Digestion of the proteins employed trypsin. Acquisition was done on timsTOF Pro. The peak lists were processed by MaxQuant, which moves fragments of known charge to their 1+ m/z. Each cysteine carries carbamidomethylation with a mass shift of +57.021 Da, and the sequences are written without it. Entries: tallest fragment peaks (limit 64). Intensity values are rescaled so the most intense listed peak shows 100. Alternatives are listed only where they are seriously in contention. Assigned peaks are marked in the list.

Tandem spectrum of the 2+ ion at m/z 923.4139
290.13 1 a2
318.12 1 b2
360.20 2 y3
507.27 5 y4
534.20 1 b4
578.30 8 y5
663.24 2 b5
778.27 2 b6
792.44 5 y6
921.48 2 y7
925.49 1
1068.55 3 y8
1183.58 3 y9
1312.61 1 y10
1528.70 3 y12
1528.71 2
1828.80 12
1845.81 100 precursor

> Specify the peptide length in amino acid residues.
14 residues.

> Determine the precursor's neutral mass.
Using (m/z − 1.00728) × 2, the mass is 1844.813 Da.

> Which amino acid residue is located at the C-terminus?
The residue is arginine (R).

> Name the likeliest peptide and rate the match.
1. WMSEEDFEK[hydroxyisobutyryl]AFNAR | highly likely

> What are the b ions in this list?
b2, b4, b5 and b6.

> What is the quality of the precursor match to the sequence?
The calculated m/z equals 923.4093; accordingly, the error equals +5.0 ppm.

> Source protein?
Phosphoenolpyruvate carboxykinase, cytosolic [GTP] (Pck1, Q9Z2V4), residues 116 to 129.

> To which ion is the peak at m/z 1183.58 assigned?
The ion observed at m/z 1183.58 is y9. It represents the last 9 residues (DFEKAFNAR), charge 1+.